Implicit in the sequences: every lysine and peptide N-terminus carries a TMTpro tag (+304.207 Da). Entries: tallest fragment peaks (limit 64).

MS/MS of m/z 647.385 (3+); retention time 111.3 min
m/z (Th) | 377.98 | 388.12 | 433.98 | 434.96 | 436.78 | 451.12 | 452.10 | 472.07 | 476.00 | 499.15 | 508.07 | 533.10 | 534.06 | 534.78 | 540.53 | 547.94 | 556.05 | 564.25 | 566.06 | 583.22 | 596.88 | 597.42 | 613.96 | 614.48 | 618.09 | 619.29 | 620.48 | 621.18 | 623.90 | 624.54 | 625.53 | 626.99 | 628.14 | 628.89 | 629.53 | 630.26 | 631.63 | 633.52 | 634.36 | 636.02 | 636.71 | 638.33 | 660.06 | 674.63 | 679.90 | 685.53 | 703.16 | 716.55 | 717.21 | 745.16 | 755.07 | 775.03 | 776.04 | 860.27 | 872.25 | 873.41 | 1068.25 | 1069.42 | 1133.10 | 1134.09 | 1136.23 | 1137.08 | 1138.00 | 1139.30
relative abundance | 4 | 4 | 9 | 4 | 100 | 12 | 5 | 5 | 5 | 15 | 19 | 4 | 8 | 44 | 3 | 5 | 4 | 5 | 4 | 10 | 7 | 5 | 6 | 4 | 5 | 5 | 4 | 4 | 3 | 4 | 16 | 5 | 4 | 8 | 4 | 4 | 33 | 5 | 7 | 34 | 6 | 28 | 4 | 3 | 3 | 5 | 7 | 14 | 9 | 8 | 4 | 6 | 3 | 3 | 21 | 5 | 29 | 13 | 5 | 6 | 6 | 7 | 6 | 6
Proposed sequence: EHALIEAPPGIGK (prob. 0.99)
Elemental formula: C76[13C]14H148N18[15N]4O24
Theoretical neutral mass: 1939.1388 Da
Matched intensity: 53%
Bond coverage: 9 of 12
Identified fragments:
m/z 451.12: y1
m/z 508.07: y2
m/z 621.18: y3
m/z 872.25: y6
m/z 436.78: y6++
m/z 472.07: y7++
m/z 433.98: b1
m/z 377.98: b4++
m/z 499.15: b6++
m/z 1068.25: b7
m/z 534.78: b7++
m/z 583.22: b8++
m/z 631.63: b9++
m/z 716.55: b11++
m/z 452.10: y1 13C
m/z 873.41: y6 13C
m/z 1069.42: b7 13C

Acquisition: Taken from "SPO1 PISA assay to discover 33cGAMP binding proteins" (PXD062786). Species of origin: Bacillus phage SPO1. Infected lysate plus ligand (200 µM) heated 48–58 °C; soluble fraction reduced, alkylated, precipitated, trypsin/LysC digested, TMTpro 16-plex labelled, pooled, high-pH fractionated (6); Orbitrap Eclipse with FAIMS, 180-min nanoLC, SPS-MS3 quantification. Experimental condition: material: phage-infected cell lysate; extract: soluble protein after heat treatment (PISA); multiplexed conditions: buffer control, 3′3′-cGAMP 200 µM, 3′3′-cGG 200 µM; heat gradient 48–58 °C. Enzymatic digestion was performed using trypsin. Fragment spectra were generated by CID and measured on Orbitrap Eclipse. Low-resolution MS/MS; allow 0.5 m/z on fragment masses.